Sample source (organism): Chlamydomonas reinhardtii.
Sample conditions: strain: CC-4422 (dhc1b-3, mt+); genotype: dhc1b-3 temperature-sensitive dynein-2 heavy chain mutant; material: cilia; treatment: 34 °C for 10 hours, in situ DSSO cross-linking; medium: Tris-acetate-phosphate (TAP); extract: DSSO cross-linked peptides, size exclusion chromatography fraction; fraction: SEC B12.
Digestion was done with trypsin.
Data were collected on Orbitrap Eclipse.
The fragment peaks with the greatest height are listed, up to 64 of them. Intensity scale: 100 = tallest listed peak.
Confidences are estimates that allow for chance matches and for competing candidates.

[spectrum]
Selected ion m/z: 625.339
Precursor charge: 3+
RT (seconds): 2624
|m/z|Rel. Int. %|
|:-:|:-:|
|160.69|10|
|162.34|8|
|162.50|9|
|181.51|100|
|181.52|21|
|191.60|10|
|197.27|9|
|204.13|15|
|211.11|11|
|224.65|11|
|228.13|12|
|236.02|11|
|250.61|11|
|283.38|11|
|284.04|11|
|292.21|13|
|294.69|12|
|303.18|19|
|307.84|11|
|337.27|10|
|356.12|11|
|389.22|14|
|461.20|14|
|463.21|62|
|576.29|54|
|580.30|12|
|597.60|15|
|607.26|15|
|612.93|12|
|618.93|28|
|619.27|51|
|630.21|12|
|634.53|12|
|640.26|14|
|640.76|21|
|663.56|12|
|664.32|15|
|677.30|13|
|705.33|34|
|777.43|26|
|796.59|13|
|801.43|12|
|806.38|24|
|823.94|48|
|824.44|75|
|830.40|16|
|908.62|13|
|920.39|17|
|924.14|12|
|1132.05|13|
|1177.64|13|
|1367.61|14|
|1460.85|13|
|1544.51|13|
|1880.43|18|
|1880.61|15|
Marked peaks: [(303.18, "y2"), (777.43, "y6"), (389.22, "y6++"), (823.94, "y14++"), (228.13, "b2"), (211.11, "b2-NH3"), (824.44, "y14++ M+1")]
Peptide: VQFQRPAVGNPYLTQR
Confidence: 0.60
Alternatives: none found
Neutral mass: 1872.995 Da
Apparently also in the isolation window: FTHGFSGADM(ox)TEIC(cam)QR/3 at m/z 624.94, with y3 463.21, y4 576.29, b6 677.30, y5 705.33, y6 806.38, b9 920.39